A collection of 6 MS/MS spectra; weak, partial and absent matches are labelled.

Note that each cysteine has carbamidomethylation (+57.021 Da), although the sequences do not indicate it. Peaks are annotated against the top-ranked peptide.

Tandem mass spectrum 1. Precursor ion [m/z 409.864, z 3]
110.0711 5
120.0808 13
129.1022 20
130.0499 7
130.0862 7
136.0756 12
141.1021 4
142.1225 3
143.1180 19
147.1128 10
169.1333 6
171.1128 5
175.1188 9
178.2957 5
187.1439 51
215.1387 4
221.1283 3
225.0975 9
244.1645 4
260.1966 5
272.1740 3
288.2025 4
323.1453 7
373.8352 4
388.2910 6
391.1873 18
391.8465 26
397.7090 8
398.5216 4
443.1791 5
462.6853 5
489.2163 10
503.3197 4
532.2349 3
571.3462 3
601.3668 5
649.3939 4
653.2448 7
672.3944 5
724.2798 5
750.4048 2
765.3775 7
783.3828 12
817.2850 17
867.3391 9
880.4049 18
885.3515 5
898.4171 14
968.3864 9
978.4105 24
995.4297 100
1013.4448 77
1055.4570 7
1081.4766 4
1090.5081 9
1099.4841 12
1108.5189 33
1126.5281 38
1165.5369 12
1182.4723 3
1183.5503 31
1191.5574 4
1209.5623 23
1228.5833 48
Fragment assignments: 147.1128 = y1 +K, 260.1966 = y2 +L, 388.2910 = y3 +K, 503.3197 = y4 +D, 898.4171 = y7 +DLE[Cation:Ca], 1013.4448 = y8 +D, 1126.5281 = y9 +I, 215.1387 = b2 +TI, 968.3864 = b8, 1081.4766 = b9 +L, 129.1022 = y1-H2O, 130.0862 = y1-NH3, 765.3775 = y6-H2O, 880.4049 = y7-H2O, 995.4297 = y8-H2O, 1108.5189 = y9-H2O, 532.2349 = b9-H2O^2, 187.1439 = a2
Call: TIDDLEDKLK, carrying a calcium ion in place of two protons (+37.947 Da) at an undetermined site (fairly high)
Organism: Homo sapiens; Neutral mass: 1226.570 Da

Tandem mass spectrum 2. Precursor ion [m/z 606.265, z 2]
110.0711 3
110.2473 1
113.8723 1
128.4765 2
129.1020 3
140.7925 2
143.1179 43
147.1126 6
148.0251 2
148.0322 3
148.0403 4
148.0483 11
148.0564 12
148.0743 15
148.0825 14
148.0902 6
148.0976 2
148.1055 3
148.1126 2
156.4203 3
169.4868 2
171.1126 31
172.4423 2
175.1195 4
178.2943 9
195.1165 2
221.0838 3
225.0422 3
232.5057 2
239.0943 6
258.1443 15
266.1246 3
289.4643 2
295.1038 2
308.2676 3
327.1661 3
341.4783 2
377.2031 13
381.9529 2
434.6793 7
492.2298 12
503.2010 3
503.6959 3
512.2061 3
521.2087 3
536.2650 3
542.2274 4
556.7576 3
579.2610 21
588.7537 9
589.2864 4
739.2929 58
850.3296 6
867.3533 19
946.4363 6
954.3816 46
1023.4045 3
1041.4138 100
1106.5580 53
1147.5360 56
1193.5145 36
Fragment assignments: 147.1126 = y1 +K, 377.2031 = y3 +TE, 492.2298 = y4 +N[Deamidated], 579.2610 = y5 +S, 739.2929 = y6 +C, 867.3533 = y7 +Q, 954.3816 = y8 +S, 1041.4138 = y9 +S, 521.2087 = y9^2, 171.1126 = b2 +GL, 258.1443 = b3 +S, 129.1020 = y1-H2O, 850.3296 = y7-NH3, 1023.4045 = y9-H2O, 512.2061 = y9-H2O^2, 327.1661 = b4-H2O, 143.1179 = a2
Call: GLSSQCSN[Deamidated]TEK (high)
Molecular formula: C46H78N14O22S; Explained intensity: 55%; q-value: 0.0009; Organism: Homo sapiens; Neutral mass: 1210.515 Da

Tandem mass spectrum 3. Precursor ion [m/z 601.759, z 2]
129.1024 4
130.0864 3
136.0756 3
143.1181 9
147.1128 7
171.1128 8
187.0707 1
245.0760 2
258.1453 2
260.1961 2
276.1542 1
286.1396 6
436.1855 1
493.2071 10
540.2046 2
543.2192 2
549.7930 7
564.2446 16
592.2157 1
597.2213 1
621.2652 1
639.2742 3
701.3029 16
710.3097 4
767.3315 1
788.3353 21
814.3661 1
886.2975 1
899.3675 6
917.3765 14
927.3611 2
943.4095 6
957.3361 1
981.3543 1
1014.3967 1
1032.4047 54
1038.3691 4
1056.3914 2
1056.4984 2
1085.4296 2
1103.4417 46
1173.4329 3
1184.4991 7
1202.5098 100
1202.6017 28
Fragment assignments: 147.1128 = y1 +K, 276.1542 = y2 +E, 436.1855 = y3 +C, 493.2071 = y4 +G, 564.2446 = y5 +A, 701.3029 = y6 +H, 788.3353 = y7 +S, 917.3765 = y8 +E, 1032.4047 = y9 +D, 1103.4417 = y10 +A, 171.1128 = b2 +VA, 286.1396 = b3 +D, 639.2742 = b6 +ESH, 710.3097 = b7 +A, 767.3315 = b8 +G, 927.3611 = b9 +C, 129.1024 = y1-H2O, 130.0864 = y1-NH3, 899.3675 = y8-H2O, 1014.3967 = y9-H2O, 1085.4296 = y10-H2O, 543.2192 = y10-H2O^2, 621.2652 = b6-H2O, 143.1181 = a2, 258.1453 = a3, 1202.5098 = parent, 187.0707 = internal AD, 245.0760 = internal DE
Call: VADESHAGCEK (high)
Molecular formula: C47H75N15O20S; Explained intensity: 83%; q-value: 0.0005; Organism: Bos taurus; Neutral mass: 1201.503 Da; Termini: one end was not made by the enzyme

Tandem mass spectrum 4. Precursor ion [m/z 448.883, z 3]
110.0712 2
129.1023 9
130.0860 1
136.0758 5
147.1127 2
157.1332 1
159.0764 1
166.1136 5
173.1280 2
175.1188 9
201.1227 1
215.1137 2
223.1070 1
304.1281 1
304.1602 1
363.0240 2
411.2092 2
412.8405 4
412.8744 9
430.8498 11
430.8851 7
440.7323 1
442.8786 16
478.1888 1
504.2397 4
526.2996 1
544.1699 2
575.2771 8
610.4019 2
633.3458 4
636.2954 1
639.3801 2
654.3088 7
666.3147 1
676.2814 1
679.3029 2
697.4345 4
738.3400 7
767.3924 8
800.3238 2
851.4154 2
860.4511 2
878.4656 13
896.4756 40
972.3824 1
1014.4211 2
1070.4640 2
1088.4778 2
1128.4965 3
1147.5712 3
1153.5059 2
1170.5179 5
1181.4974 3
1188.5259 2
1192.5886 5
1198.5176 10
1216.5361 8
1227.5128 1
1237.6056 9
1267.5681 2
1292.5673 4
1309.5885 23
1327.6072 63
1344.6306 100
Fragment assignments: 175.1188 = y1 +R, 166.1136 = y2^2 +R, 1088.4778 = y8, 1216.5361 = y9 +Q, 800.3238 = b6, 1014.4211 = b8 +VD, 1170.5179 = b9 +R, 215.1137 = y3-NH3^2, 972.3824 = y7-NH3, 1070.4640 = y8-H2O, 1198.5176 = y9-H2O, 442.8786 = parent-H2O^3, 1344.6306 = parent, 136.0758 = Imm-Y
Call: KQVNYEVDRR, carrying a calcium ion in place of two protons (+37.947 Da) at an undetermined site (medium)
Neutral mass: 1343.627 Da

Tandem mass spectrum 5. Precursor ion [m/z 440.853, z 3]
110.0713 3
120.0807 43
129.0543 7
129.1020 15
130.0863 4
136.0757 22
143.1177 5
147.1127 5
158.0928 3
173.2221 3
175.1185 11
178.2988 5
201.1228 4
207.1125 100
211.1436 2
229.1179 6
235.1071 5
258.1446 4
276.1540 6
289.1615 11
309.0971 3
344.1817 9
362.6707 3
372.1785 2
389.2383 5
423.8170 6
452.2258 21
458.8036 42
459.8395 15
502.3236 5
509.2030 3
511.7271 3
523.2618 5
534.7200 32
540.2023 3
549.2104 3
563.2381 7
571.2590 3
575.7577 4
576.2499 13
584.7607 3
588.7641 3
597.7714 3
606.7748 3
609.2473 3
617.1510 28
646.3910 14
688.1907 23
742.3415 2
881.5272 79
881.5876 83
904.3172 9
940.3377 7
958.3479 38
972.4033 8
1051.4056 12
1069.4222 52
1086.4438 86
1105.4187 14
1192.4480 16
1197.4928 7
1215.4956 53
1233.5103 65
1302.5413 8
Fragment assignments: 147.1127 = y1 +K, 276.1540 = y2 +E, 389.2383 = y3 +I, 502.3236 = y4 +L, 972.4033 = y8, 1086.4438 = y9 +N, 1233.5103 = y10 +F, 235.1071 = b2 +SF, 617.1510 = b5 +ND[Cation:Ca]D, 688.1907 = b6 +A, 129.1020 = y1-H2O, 130.0863 = y1-NH3, 258.1446 = y2-H2O, 1069.4222 = y9-NH3, 534.7200 = y9-H2O^2, 1215.4956 = y10-H2O, 207.1125 = a2, 120.0807 = Imm-F
Call: SFNDDAMLIEK plus a calcium ion in place of two protons (+37.947 Da), site not determined (fairly high)
Organism: Homo sapiens; Neutral mass: 1319.537 Da

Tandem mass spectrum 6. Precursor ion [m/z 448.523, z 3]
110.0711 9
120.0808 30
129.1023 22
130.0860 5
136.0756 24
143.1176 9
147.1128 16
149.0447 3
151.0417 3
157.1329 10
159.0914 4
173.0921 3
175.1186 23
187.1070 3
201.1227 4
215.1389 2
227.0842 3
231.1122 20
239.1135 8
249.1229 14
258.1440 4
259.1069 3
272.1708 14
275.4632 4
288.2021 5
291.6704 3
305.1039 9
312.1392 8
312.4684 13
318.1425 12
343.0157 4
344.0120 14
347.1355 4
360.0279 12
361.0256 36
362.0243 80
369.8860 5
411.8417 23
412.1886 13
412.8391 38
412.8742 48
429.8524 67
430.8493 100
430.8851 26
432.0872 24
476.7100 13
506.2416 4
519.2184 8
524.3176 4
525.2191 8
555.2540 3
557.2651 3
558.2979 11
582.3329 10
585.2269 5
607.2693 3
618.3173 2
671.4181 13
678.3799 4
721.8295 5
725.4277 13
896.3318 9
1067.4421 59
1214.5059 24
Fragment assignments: 175.1186 = y1 +R, 558.2979 = y5, 476.7100 = y8^2 +E[Cation:Ca]LN, 318.1425 = y8^3, 1067.4421 = y9 +D, 1214.5059 = y10 +F, 525.2191 = y9-H2O^2, 259.1069 = b2-H2O, 249.1229 = a2, 120.0808 = Imm-F
Call: EFDELNPSAQR plus a calcium ion in place of two protons (+37.947 Da), site not determined (fairly high)
Organism: Homo sapiens; Neutral mass: 1342.547 Da

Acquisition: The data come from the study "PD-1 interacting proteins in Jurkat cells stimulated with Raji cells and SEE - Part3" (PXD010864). Organism(s): Homo sapiens. Affinity purification-mass spectrometry of Twin-Strep-tagged PD-1 expressed in Jurkat T cells to define the PD-1 interactome after contact with Raji B cells, with or without PD-L1 and the superantigen SEE. Cells were lysed before or 2 and 5 min after contact, with untagged PD-1 Jurkat cells as specificity controls, in three biological replicates. The runs here are peak lists from data-dependent runs used for spectral library building. The enzyme used for digestion was trypsin. The mass spectrometer was Orbitrap Fusion Lumos. Where isotope peaks gave a fragment's charge, it was converted to its singly charged m/z.